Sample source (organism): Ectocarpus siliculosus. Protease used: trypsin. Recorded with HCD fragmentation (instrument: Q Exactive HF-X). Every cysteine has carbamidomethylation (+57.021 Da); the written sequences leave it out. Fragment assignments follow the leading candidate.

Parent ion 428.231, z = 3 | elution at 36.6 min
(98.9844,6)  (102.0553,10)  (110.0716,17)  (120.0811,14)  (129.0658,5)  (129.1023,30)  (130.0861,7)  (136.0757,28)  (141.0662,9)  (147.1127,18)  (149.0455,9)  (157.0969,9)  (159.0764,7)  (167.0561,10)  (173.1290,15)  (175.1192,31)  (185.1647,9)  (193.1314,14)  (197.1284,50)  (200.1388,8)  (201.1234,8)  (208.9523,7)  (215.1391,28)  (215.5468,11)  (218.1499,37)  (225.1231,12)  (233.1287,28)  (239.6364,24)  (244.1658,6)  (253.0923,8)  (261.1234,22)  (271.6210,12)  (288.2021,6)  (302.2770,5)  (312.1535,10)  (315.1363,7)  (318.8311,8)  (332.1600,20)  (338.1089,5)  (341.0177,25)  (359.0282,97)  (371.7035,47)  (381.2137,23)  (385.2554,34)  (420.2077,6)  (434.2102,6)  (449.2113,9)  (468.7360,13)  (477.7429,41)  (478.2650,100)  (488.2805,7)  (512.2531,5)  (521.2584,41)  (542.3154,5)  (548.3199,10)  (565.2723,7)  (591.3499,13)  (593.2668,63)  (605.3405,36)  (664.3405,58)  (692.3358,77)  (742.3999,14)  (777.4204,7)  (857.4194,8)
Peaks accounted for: 147.1127: y1 +K | 218.1499: y2 +A | 381.2137: y3 +Y | 478.2650: y4 +P | 239.6364: y4^2 | 591.3499: y5 +I | 449.2113: b3 +RYE | 593.2668: b5 +SG | 692.3358: b6 +V | 129.1023: y1-H2O | 130.0861: y1-NH3 | 200.1388: y2-H2O | 201.1234: y2-NH3 | 565.2723: a5 | 664.3405: a6 | 332.1600: internal PYA | 102.0553: Imm-E | 136.0757: Imm-Y
Match: RYESGVIPYAK
Confidence: almost certain
Next best: n/a
PTMs: none
Chemical formula: C59H91N15O17
Calculated mass: 1281.6717 Da
Explained intensity: 41%
Protein match: Ribulose bisphosphate carboxylase large chain (rbcL, P24313)
Species: Ectocarpus siliculosus
Observed mass: 1281.671 Da
Cleavage: one end was not made by the enzyme